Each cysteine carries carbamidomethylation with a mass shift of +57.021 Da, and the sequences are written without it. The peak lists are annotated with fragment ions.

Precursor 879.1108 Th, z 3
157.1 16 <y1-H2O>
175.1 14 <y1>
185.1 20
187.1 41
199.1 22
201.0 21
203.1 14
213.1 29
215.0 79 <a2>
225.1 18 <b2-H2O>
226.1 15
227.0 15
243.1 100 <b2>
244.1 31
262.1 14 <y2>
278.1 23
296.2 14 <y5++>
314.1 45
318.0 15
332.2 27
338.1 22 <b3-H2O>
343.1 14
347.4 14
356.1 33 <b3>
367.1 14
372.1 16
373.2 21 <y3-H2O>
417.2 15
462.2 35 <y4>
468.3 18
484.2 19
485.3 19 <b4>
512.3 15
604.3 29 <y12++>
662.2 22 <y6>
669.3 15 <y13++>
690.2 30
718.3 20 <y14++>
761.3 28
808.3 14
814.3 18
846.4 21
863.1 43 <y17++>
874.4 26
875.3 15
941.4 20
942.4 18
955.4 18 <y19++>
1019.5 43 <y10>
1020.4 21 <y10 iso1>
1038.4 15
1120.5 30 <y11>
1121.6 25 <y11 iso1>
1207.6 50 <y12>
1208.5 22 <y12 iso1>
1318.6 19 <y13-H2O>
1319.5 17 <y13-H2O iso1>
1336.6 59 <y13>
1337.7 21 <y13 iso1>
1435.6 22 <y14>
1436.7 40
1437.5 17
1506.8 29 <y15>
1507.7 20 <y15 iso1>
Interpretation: ELLELEALSMAVESTGTAKAEAESR (confidence 99%)
PTMs: none
Precursor mass error: +1.8 ppm
Backbone bonds with an ion: 16 of 24
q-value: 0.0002
Protein match: Major vault protein (MVP, Q14764)
Position in protein: 705-729
Taxon: Homo sapiens
Precursor neutral mass: 2634.311 Da
Stretches of unproven order: E1-L2, L5-E6, A7-L8, S9-M10, G16-K19, A22-E23

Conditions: In terms of species, the sample is from Homo sapiens. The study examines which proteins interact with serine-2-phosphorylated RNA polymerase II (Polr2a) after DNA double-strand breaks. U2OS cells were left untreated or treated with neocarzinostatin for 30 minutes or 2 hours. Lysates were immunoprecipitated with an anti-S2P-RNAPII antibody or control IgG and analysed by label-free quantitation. Sample details: strain: U2OS; material: cell lysate immunoprecipitate; treatment: untreated control; antibody: control IgG; extract: immunoprecipitation, on-bead digestion. Proteins were cut into peptides with trypsin. Fragmentation: HCD; instrument: Orbitrap Fusion Lumos. Fragments were measured at unit resolution, so match them within 0.5 m/z.